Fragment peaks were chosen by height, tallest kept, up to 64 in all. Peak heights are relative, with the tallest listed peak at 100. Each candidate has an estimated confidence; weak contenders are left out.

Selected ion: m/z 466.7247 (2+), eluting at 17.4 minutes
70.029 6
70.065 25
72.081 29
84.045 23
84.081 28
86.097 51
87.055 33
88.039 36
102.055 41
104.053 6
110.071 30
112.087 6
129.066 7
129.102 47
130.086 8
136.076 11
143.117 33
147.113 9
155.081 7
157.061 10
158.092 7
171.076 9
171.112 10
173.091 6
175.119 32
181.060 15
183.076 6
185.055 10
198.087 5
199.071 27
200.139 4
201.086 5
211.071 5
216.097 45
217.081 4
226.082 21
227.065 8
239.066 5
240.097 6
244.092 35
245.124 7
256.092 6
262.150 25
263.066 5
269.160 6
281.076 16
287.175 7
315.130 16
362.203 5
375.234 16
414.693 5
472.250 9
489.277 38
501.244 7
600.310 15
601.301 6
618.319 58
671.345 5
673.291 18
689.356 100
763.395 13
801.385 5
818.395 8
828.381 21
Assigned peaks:
* 175.119 = y1 +R
* 262.150 = y2 +S
* 375.234 = y3 +I
* 489.277 = y4 +N
* 618.319 = y5 +E
* 689.356 = y6 +A
* 818.395 = y7 +E
* 244.092 = b2 +NE
* 315.130 = b3 +A
* 158.092 = y1-NH3
* 245.124 = y2-NH3
* 472.250 = y4-NH3
* 600.310 = y5-H2O
* 671.345 = y6-H2O
* 226.082 = b2-H2O
* 227.065 = b2-NH3
* 87.055 = a1
* 216.097 = a2
* 173.091 = internal EA-CO
* 183.076 = internal EA-H2O
* 201.086 = internal EA
* 84.045 = Imm-E-H2O
* 86.097 = Imm-L/I
* 102.055 = Imm-E
* 112.087 = Imm-R-NH3
Peptide call: NEAENISR (confidence 99%)
Theoretical neutral mass: 931.4359 Da
Cleavages seen: 7 of 7
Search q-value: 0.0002
From protein: Alpha-1,4 glucan phosphorylase (MEDL_3812, A0A8S3PZL0)
Stretches of unproven order: none

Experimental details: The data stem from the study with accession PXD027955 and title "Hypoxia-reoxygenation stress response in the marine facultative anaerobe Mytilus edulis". Organism of origin: Mytilus edulis. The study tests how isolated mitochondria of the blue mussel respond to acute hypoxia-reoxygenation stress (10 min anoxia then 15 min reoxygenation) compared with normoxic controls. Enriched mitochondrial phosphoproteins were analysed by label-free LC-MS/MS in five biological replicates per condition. The sample: material: digestive gland mitochondria; extract: phosphoprotein enrichment; treatment: hypoxia-reoxygenation (10 min anoxia, 15 min reoxygenation). enzyme=trypsin. The experiment used Q Exactive as its mass spectrometer.